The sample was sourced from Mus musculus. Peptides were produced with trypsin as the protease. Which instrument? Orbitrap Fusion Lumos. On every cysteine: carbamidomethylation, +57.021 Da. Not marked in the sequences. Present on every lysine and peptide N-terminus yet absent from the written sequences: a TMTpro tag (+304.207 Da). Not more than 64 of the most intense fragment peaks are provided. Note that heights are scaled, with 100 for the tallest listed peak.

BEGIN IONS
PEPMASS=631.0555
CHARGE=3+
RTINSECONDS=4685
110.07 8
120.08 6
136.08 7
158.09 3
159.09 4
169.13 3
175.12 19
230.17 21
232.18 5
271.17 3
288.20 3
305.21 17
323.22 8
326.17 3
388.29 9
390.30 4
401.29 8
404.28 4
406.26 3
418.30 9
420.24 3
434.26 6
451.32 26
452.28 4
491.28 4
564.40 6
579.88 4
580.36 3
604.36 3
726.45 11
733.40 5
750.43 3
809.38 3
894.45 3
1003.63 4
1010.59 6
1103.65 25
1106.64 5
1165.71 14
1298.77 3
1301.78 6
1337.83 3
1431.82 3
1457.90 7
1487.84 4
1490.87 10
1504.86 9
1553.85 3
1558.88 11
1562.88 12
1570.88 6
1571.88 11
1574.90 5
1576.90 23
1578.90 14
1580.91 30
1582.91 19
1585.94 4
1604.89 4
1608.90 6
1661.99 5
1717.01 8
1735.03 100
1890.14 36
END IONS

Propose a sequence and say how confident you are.
EGLEKPVEIIR (confident, 99%)

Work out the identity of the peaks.
175.12 y1
305.21 cleaved tag
1165.71 b5
726.45 y6
1490.87 b8
401.29 y3
1457.90 y10
434.26 b1
733.40 b4
1585.94 b9-H2O
491.28 b2
579.88 y7²⁺
158.09 y1-NH3
406.26 a1
604.36 b3
288.20 y2
271.17 y2-NH3

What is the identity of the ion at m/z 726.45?
The ion y6 gives the peak at m/z 726.45; it corresponds to the last 6 residues (PVEIIR), charge 1+.

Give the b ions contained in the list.
b1, b2, b3, b4, b5 and b8.

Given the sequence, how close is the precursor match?
The deviation from the calculated m/z of 631.0551 is +0.6 ppm.

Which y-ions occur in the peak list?
y1, y2, y3, y6, y7 and y10.